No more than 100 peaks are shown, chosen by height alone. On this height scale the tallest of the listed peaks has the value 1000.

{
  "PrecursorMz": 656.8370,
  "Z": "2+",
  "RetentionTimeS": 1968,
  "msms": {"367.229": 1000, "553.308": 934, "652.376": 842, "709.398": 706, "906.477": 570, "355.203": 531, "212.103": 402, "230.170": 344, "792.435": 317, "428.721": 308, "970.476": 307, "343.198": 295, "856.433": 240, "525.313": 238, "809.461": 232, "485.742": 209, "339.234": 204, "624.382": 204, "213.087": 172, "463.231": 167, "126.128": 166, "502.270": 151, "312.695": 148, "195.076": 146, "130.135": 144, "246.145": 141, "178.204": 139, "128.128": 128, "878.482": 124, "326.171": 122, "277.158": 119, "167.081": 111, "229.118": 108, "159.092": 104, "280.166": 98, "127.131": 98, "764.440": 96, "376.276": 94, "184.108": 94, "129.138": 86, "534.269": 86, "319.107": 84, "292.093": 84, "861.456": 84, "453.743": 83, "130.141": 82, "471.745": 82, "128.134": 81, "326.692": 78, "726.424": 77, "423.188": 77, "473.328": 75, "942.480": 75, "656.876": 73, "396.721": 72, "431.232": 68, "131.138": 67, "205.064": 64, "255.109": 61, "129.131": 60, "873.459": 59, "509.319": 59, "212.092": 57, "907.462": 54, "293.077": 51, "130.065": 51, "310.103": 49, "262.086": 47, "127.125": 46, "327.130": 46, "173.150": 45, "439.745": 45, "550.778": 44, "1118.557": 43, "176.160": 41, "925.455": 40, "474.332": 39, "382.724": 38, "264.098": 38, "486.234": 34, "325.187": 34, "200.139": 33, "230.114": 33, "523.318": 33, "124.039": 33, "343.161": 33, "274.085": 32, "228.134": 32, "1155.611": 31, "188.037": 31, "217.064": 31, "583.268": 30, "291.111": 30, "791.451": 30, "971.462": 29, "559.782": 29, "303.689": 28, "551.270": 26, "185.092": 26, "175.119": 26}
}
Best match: [TMT6plex]-HWVGM[Oxidation]NPNL [0.99]
Modified residues: a TMT 6/10/11-plex tag on the N-terminus and oxidation on M5
Precursor error: -0.2 ppm
Matched intensity: 70%
Residues whose order the peaks leave open: N8-L9
What each peak is:
246.145	y2+
343.198	y3+
367.229	b1+
553.308	b2+
652.376	b3+
709.398	b4+
355.203	b4++
856.433	b5+
428.721	b5++
970.476	b6+
485.742	b6++
534.269	b7++
228.134	y2-H2O+
229.118	y2-NH3+
325.187	y3-H2O+
326.171	y3-NH3+
792.435	b5-CH4SO+
906.477	b6-CH4SO+
339.234	a1+
525.313	a2+
624.382	a3+
942.480	a6+
184.108	int NP-CO
205.064	int GM[Oxidation]
212.103	int NP
262.086	int M[Oxidation]N
319.107	int GM[Oxidation]N
159.092	imm W
230.170	intact tag
126.128	reporter ion
127.125	reporter ion
127.131	reporter ion
128.128	reporter ion
128.134	reporter ion
129.131	reporter ion
129.138	reporter ion
130.135	reporter ion
130.141	reporter ion
131.138	reporter ion

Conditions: Taxonomy: Mus musculus. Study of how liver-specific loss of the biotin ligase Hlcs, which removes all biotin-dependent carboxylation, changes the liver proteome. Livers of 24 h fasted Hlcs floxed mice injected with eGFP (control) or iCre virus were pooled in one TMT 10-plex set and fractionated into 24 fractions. Conditions of this sample: run type: fraction series; material: liver; genotype: Hlcs floxed; time: 24 h fasted; tmt mix: eGFP-injected control and iCre-injected Hlcs liver knockout; fraction: 2. Digested with trypsin. Mass spectrometer: Orbitrap Fusion Lumos. Fragmentation method: HCD.